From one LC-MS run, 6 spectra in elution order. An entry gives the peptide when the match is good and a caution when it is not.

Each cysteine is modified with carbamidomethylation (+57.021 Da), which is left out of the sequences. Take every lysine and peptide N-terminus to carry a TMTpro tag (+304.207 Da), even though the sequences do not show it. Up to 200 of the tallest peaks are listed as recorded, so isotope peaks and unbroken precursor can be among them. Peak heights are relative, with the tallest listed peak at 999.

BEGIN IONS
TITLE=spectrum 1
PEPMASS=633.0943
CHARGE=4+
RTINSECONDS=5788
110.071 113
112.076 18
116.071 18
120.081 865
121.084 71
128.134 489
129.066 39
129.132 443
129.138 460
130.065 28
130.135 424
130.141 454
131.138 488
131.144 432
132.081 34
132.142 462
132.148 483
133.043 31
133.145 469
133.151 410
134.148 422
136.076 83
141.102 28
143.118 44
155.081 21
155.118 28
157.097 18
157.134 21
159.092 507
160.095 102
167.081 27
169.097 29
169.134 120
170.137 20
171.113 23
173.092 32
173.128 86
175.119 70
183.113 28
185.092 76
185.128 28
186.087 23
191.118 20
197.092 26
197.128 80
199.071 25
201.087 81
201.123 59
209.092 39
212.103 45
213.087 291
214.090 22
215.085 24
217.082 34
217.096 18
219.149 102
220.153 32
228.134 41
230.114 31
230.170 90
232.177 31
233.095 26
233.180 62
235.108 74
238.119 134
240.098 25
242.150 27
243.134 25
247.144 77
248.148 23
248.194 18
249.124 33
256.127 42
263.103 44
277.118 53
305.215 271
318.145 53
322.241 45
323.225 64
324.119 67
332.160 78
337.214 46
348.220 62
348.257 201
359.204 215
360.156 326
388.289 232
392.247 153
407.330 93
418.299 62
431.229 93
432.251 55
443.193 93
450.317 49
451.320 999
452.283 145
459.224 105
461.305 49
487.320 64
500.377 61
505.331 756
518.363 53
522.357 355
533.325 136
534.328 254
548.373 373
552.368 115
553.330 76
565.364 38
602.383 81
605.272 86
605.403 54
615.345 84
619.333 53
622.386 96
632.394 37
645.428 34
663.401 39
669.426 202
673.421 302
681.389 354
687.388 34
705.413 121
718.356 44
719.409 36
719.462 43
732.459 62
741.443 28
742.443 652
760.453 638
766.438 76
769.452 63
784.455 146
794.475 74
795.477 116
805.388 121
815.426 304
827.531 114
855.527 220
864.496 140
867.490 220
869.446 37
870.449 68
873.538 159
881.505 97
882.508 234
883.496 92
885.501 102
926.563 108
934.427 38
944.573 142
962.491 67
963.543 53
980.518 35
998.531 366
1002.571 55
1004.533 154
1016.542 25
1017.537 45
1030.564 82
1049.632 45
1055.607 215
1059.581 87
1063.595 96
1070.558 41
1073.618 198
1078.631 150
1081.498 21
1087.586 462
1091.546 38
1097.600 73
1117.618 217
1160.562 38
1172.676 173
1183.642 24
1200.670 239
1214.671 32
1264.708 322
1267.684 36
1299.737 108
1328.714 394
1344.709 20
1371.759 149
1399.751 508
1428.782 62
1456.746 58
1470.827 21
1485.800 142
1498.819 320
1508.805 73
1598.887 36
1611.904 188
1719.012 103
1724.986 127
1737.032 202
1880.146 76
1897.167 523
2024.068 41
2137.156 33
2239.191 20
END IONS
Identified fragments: 451.320 [y1], 522.357 [y2], 669.426 [y3], 784.455 [y4], 867.490 [y5], 998.531 [y6], 1097.600 [y7], 1456.746 [y10], 392.247 [b1], 505.331 [b2], 602.383 [b3], 673.421 [b4], 760.453 [b5], 873.538 [b6], 944.573 [b7], 1073.618 [b8], 766.438 [y4-18], 980.518 [y6-18], 487.320 [b2-18], 742.443 [b5-18], 855.527 [b6-18], 926.563 [b7-18], 1055.607 [b8-18], 1267.684 [b10-18], 645.428 [a4], 732.459 [a5], 238.119 [int. PAS-18], 256.127 [int. PAS], 360.156 [int. PDF], 459.224 [int. PDFV], 120.081 [imm(F)], 305.215 [tag ion], 128.134 [reporter ion], 129.132 [reporter ion], 129.138 [reporter ion], 130.135 [reporter ion], 130.141 [reporter ion], 131.138 [reporter ion], 131.144 [reporter ion], 132.142 [reporter ion], 132.148 [reporter ion], 133.145 [reporter ion], 133.151 [reporter ion], 134.148 [reporter ion], 121.084 [imm(F) iso1]
Rank 1: SLPASLAEPDFVMT[Dehydrated]DFAK [0.85]
Mods: dehydration on T14
Intensity explained: 49%
Protein: Ubiquitin-like modifier-activating enzyme 1 (Uba1, Q5U300)
Observed mass: 2528.348 Da

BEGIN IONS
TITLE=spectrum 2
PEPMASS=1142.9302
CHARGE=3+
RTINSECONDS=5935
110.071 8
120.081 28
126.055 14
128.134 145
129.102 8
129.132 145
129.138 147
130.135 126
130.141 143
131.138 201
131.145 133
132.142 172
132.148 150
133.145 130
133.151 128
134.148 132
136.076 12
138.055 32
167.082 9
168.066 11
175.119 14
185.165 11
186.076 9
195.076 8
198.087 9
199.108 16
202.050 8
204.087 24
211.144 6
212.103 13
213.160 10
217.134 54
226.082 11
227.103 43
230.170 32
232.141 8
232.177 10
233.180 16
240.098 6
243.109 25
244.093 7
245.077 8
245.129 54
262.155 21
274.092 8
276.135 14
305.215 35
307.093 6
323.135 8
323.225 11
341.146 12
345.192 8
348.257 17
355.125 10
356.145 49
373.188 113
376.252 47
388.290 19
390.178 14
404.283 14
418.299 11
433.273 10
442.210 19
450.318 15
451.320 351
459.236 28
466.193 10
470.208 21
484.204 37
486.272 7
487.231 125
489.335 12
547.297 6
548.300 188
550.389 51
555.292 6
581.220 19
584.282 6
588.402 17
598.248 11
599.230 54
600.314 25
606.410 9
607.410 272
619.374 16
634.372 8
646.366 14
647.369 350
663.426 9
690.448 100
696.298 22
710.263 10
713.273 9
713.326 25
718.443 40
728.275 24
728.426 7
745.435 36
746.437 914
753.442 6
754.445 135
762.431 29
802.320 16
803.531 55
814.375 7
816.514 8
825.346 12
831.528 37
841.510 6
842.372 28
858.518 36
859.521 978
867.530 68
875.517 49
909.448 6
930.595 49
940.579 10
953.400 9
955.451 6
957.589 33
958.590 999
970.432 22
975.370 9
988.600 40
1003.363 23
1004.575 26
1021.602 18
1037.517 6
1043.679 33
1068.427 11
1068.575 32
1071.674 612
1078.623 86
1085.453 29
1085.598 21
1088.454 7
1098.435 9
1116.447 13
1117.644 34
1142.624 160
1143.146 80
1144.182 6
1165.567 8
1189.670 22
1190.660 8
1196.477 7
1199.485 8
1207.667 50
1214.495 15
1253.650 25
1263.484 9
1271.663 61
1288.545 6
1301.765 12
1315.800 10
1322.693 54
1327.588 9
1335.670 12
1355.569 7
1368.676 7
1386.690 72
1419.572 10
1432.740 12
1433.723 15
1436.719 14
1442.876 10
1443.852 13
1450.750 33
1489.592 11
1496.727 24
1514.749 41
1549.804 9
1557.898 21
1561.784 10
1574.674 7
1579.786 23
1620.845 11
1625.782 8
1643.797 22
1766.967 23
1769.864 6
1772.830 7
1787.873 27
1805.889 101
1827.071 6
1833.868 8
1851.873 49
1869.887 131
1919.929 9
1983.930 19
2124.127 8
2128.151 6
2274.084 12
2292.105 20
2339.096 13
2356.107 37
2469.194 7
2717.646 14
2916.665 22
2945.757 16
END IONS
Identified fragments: 451.320 [y1], 550.389 [y2], 607.410 [y3], 754.445 [y4], 867.530 [y5], 1085.598 [y6], 1271.663 [y8], 1386.690 [y9], 1514.749 [y10], 1643.797 [y11], 1772.830 [y12], 1869.887 [y13], 1983.930 [y14], 2356.107 [y17], 2469.194 [y18], 376.252 [b1], 433.273 [b2], 548.300 [b3], 647.369 [b4], 746.437 [b5], 859.521 [b6], 958.590 [b7], 1071.674 [b8], 1315.800 [b10], 1443.852 [b11], 1557.898 [b12], 690.448 [y4-64], 803.531 [y5-64], 1021.602 [y6-64], 1068.575 [y6-17], 1078.623 [y7-64], 1207.667 [y8-64], 1253.650 [y8-18], 1322.693 [y9-64], 1368.676 [y9-18], 1450.750 [y10-64], 1496.727 [y10-18], 1579.786 [y11-64], 1625.782 [y11-18], 1805.889 [y13-64], 1851.873 [y13-18], 1919.929 [y14-64], 2292.105 [y17-64], 2339.096 [y17-17], 728.426 [b5-18], 841.510 [b6-18], 940.579 [b7-18], 1766.967 [b14-17], 348.257 [a1], 619.374 [a4], 718.443 [a5], 831.528 [a6], 930.595 [a7], 1043.679 [a8], 185.165 [int. VL-28], 199.108 [int. PE-28], 211.144 [int. IP], 212.103 [int. NP], 213.160 [int. VL], 217.134 [int. PF-28], 227.103 [int. PE], 243.109 [int. QN], 244.093 [int. QD], 245.077 [int. DE], 245.129 [int. PF], 276.135 [int. FQ], 323.135 [int. NPE-18], 341.146 [int. NPE], 356.145 [int. PEE], 373.188 [int. PFQ], 390.178 [int. FQN], 484.204 [int. PEEQ], 486.272 [int. IPFQ], 487.231 [int. PFQN], 584.282 [int. PFQNP], 599.230 [int. PEEQD], 713.326 [int. PFQNPE], 728.275 [int. PEEQDE], 120.081 [imm(F)], 305.215 [tag ion], 128.134 [reporter ion], 129.132 [reporter ion], 129.138 [reporter ion], 130.135 [reporter ion], 130.141 [reporter ion], 131.138 [reporter ion], 131.145 [reporter ion], 132.142 [reporter ion], 132.148 [reporter ion], 133.145 [reporter ion], 133.151 [reporter ion], 134.148 [reporter ion]
Rank 1: AGDVVLVIPFQNPEEQDEGW[Dioxidation]LM[Oxidation]GVK [0.90]
Mods: dioxidation on W20 and oxidation on M22
Intensity explained: 84%
Protein: Myc box-dependent-interacting protein 1 (Bin1, O08839)
Observed mass: 3425.769 Da

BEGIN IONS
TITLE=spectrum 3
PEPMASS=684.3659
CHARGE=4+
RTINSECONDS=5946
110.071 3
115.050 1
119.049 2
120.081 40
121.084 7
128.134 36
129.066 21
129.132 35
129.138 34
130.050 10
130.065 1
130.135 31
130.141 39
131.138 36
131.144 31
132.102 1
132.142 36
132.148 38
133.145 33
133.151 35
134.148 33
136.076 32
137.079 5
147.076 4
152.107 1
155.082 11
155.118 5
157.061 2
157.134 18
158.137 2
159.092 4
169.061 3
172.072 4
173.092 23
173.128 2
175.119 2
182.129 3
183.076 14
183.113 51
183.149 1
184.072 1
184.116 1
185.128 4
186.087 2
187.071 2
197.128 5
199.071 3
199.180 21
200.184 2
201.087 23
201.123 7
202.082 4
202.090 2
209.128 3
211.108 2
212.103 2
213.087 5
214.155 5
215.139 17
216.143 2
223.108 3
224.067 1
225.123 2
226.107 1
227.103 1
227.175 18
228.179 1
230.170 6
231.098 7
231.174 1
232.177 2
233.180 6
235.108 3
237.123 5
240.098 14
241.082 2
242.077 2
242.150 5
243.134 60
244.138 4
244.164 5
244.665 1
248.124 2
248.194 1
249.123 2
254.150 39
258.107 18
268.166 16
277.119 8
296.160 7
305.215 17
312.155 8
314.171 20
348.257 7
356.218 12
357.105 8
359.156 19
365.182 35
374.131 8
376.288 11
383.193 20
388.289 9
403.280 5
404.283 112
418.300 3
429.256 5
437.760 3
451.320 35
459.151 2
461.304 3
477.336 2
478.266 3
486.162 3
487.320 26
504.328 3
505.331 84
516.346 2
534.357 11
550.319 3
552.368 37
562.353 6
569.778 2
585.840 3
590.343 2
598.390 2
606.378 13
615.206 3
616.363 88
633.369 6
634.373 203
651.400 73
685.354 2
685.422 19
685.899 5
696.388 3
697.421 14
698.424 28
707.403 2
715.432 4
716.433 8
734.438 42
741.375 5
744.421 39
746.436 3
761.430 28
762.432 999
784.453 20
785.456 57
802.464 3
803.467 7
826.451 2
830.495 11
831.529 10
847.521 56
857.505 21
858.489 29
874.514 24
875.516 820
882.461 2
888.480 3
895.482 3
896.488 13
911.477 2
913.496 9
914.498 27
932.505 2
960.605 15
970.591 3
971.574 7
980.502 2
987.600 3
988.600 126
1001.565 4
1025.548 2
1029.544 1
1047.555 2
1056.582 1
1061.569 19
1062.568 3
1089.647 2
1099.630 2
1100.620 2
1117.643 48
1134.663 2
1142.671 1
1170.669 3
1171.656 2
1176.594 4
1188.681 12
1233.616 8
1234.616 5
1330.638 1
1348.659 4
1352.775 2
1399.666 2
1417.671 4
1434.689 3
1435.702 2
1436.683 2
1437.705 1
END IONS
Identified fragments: no ion series assigned
Rank 1: unidentified
Observed mass: 2733.434 Da

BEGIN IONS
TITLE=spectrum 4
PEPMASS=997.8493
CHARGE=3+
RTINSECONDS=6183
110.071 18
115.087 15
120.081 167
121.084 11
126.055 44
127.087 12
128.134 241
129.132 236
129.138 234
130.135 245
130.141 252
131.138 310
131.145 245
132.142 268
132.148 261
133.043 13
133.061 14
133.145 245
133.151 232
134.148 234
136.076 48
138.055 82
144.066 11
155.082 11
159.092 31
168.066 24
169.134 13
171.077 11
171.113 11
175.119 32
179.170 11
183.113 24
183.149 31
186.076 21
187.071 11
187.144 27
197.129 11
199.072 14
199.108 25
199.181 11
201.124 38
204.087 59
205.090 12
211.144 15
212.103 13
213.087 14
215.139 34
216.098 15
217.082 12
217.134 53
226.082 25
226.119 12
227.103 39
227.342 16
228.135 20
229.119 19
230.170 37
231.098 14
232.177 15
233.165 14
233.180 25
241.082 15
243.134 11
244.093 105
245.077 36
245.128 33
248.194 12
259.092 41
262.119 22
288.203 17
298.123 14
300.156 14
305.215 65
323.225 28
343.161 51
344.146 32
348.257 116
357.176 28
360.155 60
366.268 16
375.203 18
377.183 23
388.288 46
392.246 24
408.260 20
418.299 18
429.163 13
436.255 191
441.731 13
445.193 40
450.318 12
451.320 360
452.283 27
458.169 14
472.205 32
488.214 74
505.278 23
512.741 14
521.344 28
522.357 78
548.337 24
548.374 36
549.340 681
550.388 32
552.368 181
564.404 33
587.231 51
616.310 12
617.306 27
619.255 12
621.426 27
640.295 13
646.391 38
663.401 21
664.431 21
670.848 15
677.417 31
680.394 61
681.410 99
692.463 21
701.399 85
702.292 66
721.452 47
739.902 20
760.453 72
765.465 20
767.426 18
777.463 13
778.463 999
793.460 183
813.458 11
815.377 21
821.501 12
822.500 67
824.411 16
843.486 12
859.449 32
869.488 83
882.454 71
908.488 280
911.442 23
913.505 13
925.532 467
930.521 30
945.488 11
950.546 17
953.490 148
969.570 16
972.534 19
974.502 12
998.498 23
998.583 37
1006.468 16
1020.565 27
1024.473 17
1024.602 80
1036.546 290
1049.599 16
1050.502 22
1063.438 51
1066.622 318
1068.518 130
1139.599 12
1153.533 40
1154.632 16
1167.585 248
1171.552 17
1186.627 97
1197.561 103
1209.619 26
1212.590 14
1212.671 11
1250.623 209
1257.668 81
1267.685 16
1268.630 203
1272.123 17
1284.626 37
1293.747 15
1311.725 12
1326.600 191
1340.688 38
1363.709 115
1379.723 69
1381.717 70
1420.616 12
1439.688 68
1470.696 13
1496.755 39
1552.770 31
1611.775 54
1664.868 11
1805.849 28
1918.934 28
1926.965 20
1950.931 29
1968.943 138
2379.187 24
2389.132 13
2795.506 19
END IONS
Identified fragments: 451.320 [y1], 552.368 [y2], 681.410 [y3], 778.463 [y4], 925.532 [y5], 1024.602 [y6], 1267.685 [y8], 436.255 [b1], 549.340 [b2], 646.391 [b3], 793.460 [b4], 908.488 [b5], 1036.546 [b6], 1167.585 [b7], 1268.630 [b8], 1381.717 [b9], 1496.755 [b10], 1611.775 [b11], 663.401 [y3-18], 760.453 [y4-18], 1250.623 [b8-18], 1363.709 [b9-18], 1950.931 [b14-17], 408.260 [a1], 521.344 [a2], 765.465 [a4], 1139.599 [a7], 183.149 [int. IP-28], 187.144 [int. TI-28], 197.129 [int. TI-18], 199.108 [int. PE-28], 201.124 [int. ID-28], 211.144 [int. IP], 213.087 [int. ET-18], 215.139 [int. TI], 216.098 [int. DQ-28], 217.134 [int. PF-28], 227.103 [int. PE], 228.135 [int. LN], 229.119 [int. ID], 231.098 [int. ET], 244.093 [int. DQ], 245.128 [int. PF], 343.161 [int. DLN], 344.146 [int. IDD], 357.176 [int. LNE], 360.155 [int. PFD], 445.193 [int. TIDD], 472.205 [int. DLNE], 488.214 [int. PFDQ], 619.255 [int. PFDQM], 120.081 [imm(F)], 305.215 [tag ion], 128.134 [reporter ion], 129.132 [reporter ion], 129.138 [reporter ion], 130.135 [reporter ion], 130.141 [reporter ion], 131.138 [reporter ion], 131.145 [reporter ion], 132.142 [reporter ion], 132.148 [reporter ion], 133.145 [reporter ion], 133.151 [reporter ion], 134.148 [reporter ion], 121.084 [imm(F) iso1]
Rank 1: MIPFDQMTIDDLNEVFPETK [0.99]
Mods: only the fixed ones
Intensity explained: 67%
Protein: ATP synthase peripheral stalk subunit d, mitochondrial (Atp5pd, P31399)
Observed mass: 2990.526 Da

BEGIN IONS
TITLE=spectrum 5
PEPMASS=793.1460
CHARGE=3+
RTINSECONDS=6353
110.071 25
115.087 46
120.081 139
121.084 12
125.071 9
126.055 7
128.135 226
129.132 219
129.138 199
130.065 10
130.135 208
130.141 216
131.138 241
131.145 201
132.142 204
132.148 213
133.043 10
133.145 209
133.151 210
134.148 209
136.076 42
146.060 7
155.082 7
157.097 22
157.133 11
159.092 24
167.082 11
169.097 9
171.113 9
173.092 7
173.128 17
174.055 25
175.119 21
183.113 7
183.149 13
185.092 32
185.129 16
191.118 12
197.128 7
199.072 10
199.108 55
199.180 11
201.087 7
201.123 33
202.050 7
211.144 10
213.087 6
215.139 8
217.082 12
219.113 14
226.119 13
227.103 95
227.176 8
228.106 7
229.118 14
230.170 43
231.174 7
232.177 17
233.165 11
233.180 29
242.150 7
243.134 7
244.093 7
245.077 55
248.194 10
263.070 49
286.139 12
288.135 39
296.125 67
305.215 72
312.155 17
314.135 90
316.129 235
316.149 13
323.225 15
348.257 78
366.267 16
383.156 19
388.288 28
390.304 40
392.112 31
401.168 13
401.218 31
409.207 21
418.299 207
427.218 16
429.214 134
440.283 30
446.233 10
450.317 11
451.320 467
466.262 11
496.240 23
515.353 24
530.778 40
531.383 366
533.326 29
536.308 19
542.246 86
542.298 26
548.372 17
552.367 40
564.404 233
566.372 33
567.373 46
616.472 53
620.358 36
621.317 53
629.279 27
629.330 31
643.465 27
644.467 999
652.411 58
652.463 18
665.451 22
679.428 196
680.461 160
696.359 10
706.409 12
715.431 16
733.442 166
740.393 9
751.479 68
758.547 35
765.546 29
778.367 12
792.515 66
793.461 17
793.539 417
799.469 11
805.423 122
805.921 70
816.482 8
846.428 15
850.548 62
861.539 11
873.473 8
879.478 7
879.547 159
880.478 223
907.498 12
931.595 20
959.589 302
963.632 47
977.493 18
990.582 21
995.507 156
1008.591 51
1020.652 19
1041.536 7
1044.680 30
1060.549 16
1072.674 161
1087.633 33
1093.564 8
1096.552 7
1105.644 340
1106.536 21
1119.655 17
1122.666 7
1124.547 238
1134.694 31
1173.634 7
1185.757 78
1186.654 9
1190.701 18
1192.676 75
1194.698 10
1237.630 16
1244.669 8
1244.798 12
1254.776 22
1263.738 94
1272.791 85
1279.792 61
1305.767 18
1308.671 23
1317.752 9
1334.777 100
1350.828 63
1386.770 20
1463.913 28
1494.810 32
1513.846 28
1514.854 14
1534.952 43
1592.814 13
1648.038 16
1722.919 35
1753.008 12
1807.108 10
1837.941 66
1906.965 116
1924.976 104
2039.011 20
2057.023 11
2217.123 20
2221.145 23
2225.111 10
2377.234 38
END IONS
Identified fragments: 451.320 [y1], 564.404 [y2], 679.428 [y3], 879.547 [y5], 1008.591 [y6], 1105.644 [y7], 1192.676 [y8], 1305.767 [y9], 418.299 [b1], 531.383 [b2], 644.467 [b3], 959.589 [b5], 1072.674 [b6], 1185.757 [b7], 1272.791 [b8], 861.539 [y5-18], 990.582 [y6-18], 1087.633 [y7-18], 1254.776 [b8-18], 390.304 [a1], 616.472 [a3], 931.595 [a5], 1044.680 [a6], 1244.798 [a8], 157.097 [int. SP-28], 167.082 [int. SP-18], 173.128 [int. LS-28], 183.113 [int. LS-18], 183.149 [int. IP-28], 185.092 [int. SP], 199.072 [int. ES-18], 199.108 [int. PE-28], 199.180 [int. LI-28], 201.123 [int. LS], 211.144 [int. IP], 217.082 [int. ES], 227.103 [int. PE], 227.176 [int. LI], 229.118 [int. LD], 288.135 [int. PW[Dioxidation]-28], 296.125 [int. SPE-18], 314.135 [int. SPE], 316.129 [int. PW[Dioxidation]], 316.149 [int. SLD], 401.168 [int. SPES], 427.218 [int. LSPE], 429.214 [int. IPW[Dioxidation]], 542.246 [int. PESLD], 542.298 [int. LIPW[Dioxidation]], 629.330 [int. PW[Dioxidation]LLS], 159.092 [imm(W)], 305.215 [tag ion], 128.135 [reporter ion], 129.132 [reporter ion], 129.138 [reporter ion], 130.135 [reporter ion], 130.141 [reporter ion], 131.138 [reporter ion], 131.145 [reporter ion], 132.142 [reporter ion], 132.148 [reporter ion], 133.145 [reporter ion], 133.151 [reporter ion], 134.148 [reporter ion], 228.106 [int. PE iso1]
Rank 1: ILIPW[Dioxidation]LLSPESLDIK [0.90]
Mods: dioxidation on W5
Intensity explained: 62%
Protein: Atlastin-1 (Atl1, Q6PST4)
Observed mass: 2376.416 Da

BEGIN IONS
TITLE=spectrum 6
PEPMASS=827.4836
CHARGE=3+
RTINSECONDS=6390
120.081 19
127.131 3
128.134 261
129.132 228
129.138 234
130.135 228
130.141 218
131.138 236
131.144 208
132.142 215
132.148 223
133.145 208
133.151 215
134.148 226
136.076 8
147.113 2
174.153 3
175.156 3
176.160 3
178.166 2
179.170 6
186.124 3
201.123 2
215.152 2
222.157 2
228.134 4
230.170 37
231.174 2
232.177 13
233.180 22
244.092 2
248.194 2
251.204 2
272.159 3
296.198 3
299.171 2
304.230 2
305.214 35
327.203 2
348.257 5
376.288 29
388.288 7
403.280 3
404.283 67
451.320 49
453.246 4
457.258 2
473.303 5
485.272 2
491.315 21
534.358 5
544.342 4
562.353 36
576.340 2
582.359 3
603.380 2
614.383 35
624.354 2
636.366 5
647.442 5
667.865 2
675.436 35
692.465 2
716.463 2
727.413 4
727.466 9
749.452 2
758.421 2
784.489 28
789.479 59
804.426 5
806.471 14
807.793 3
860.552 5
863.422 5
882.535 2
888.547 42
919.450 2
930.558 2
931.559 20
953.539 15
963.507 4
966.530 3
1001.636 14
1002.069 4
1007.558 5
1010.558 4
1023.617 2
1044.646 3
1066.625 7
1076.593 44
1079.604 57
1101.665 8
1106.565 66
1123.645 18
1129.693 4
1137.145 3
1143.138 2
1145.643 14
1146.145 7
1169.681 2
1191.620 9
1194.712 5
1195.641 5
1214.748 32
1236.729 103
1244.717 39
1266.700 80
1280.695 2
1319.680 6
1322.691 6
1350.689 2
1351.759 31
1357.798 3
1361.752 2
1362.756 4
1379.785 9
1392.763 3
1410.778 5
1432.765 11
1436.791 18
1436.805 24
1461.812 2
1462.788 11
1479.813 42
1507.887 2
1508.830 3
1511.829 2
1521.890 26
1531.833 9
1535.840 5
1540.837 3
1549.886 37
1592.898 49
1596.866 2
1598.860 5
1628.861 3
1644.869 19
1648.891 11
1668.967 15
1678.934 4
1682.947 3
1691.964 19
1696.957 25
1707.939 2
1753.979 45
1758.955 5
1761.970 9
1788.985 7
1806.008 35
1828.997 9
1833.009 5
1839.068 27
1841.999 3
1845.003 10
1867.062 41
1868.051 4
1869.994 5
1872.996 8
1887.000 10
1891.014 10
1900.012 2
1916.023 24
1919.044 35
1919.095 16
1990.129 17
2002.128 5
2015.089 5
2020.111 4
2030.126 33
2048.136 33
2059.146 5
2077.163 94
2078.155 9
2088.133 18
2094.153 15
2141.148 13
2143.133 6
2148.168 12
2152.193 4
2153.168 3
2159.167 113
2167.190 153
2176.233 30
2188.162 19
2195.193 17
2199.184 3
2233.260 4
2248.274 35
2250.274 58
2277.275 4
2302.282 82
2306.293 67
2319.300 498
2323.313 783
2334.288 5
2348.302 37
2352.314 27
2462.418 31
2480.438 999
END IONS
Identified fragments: 451.320 [y1], 614.383 [y2], 727.466 [y3], 784.489 [y4], 931.559 [y5], 1044.646 [y6], 1101.665 [y7], 1214.748 [y8], 1351.759 [y9], 1479.813 [y10], 1592.898 [y11], 1691.964 [y12], 1806.008 [y13], 1919.095 [y14], 1990.129 [y15], 2077.163 [y16], 404.283 [b1], 491.315 [b2], 562.353 [b3], 675.436 [b4], 789.479 [b5], 888.547 [b6], 1001.636 [b7], 1129.693 [b8], 1266.700 [b9], 1379.785 [b10], 1436.805 [b11], 1549.886 [b12], 1696.957 [b13], 1753.979 [b14], 1867.062 [b15], 2030.126 [b16], 667.865 [y9-17^2+], 1461.812 [y10-18], 1462.788 [y10-17], 1788.985 [y13-17], 2059.146 [y16-18], 473.303 [b2-18], 544.342 [b3-18], 1362.756 [b10-17], 1678.934 [b13-18], 376.288 [a1], 534.358 [a3], 647.442 [a4], 860.552 [a6], 1521.890 [a12], 1668.967 [a13], 1839.068 [a15], 2002.128 [a16], 2480.438 [parent], 272.159 [int. SAL], 299.171 [int. ALN], 327.203 [int. LNV], 120.081 [imm(F)], 136.076 [imm(Y)], 305.214 [tag ion], 127.131 [reporter ion], 128.134 [reporter ion], 129.132 [reporter ion], 129.138 [reporter ion], 130.135 [reporter ion], 130.141 [reporter ion], 131.138 [reporter ion], 131.144 [reporter ion], 132.142 [reporter ion], 132.148 [reporter ion], 133.145 [reporter ion], 133.151 [reporter ion], 134.148 [reporter ion], 1868.051 [b15 iso1], 2078.155 [y16 iso1]
Rank 1: VSALNVLQDLGLFGLYK with a sodium ion in place of a proton (+21.982 Da) (unlocalised) [0.90]
Protein: Electrogenic aspartate/glutamate antiporter SLC25A12, mitochondrial (Slc25a12, F1LX07)
Observed mass: 2479.429 Da

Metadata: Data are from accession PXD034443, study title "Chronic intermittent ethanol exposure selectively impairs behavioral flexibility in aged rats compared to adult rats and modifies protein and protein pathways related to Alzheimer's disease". The sample comes from Rattus norvegicus. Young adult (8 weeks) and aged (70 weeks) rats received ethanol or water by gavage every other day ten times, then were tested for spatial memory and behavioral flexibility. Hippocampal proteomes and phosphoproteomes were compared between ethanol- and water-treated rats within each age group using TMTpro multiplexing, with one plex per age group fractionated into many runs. The sample: material: hippocampus; time: aged (70 weeks old at start); tmt mix: ethanol gavage and water gavage rats; fraction: 3. Proteins were digested with trypsin. Instrument | Q Exactive HF.